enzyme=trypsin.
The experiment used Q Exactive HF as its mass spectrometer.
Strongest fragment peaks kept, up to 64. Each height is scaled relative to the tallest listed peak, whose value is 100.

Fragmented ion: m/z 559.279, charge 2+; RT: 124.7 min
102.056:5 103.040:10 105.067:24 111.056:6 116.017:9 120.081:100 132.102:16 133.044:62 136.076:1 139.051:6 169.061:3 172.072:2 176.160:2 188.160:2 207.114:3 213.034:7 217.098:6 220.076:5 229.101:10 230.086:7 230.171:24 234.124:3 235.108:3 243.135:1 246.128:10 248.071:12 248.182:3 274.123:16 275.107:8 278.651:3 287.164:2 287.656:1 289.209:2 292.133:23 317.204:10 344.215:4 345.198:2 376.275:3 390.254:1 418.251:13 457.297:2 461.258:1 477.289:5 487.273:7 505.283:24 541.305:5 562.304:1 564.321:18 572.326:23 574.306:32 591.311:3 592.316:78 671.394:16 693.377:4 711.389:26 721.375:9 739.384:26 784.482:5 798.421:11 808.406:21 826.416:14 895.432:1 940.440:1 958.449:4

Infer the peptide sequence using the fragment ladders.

Precursor m/z 559.279, charge 2+, neutral mass 1116.543 Da.

Beginning at a proton (1.007), read the b ions from the N-terminus:
b1 317.204: +316.197 = S with the terminal +229.16
b2 418.251: +101.047 = T
b3 505.283: +87.032 = S
b4 592.316: +87.033 = S
b5 739.384: +147.068 = F
b6 826.416: +87.032 = S
The last b ion falls 273.12 short of MH+ minus water, which corresponds to tentatively C(+57.02) + L/I, or S + W, order unknown

So far the sequence reads [+229.1629]-STSSFS[273.12 Da], with masses in place of the unread parts.

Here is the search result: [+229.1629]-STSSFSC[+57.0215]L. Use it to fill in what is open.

273.12 = C[+57.0215]L (calculated 273.115)
Peptide mass: 1116.532 Da (calculated).

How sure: almost certain
Peak identities:
120.081 → imm. F
592.316 → b4
133.044 → imm. C(cam)
574.306 → b4-H2O
711.389 → a5
739.384 → b5
230.171 → whole tag
505.283 → b3
292.133 → y2
808.406 → b6-H2O
564.321 → a4
274.123 → y2-H2O
132.102 → y1
826.416 → b6
418.251 → b2
248.071 → internal-SC[+57.0215]
798.421 → a6
317.204 → b1
721.375 → b5-H2O
487.273 → b3-H2O
217.098 → internal-SF-H2O
220.076 → internal-SC[+57.0215]-CO
477.289 → a3
207.114 → internal-SF-CO
235.108 → internal-SF
289.209 → a1
390.254 → a2